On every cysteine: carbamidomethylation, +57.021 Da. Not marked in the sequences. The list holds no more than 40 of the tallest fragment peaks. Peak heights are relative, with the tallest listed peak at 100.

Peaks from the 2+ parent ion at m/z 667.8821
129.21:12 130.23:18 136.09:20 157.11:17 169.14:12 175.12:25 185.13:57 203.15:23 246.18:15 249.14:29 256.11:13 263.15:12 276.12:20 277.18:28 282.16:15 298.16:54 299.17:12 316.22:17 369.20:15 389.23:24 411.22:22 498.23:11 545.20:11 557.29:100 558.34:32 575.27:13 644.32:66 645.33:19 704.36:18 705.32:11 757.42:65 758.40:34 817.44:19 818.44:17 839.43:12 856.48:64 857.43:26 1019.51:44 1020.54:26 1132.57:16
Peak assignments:
ion	m/z
y2	276.12
y3	389.23
y5	557.29
y6	644.32
y7	757.42
y8	856.48
y9	1019.51
y10	1132.57
b2	203.15
b3	316.22
y8-17	839.43
b2-18	185.13
b3-18	298.16
a2	175.12
imm Y	136.09
y5 iso1	558.34
y6 iso1	645.33
y7 iso1	758.40
y9 iso1	1020.54
Candidate: TTLYVISPALEK
Confidence: 0.99
Alternatives: none
Monoisotopic mass: 1333.7493 Da
Backbone bonds with an ion: 8 of 11
Taxon: Trichodesmium erythraeum
Precursor neutral mass: 1333.750 Da

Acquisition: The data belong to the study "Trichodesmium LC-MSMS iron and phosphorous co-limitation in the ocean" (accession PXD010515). Source organism: Trichodesmium erythraeum IMS101. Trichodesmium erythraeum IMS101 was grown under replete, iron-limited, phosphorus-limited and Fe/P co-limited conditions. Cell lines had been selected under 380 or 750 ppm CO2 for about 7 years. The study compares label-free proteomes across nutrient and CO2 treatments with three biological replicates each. Sample details: strain: IMS101. Cleaved with trypsin. Which instrument? Orbitrap Fusion. MS2 resolution: low (0.5 m/z tolerance).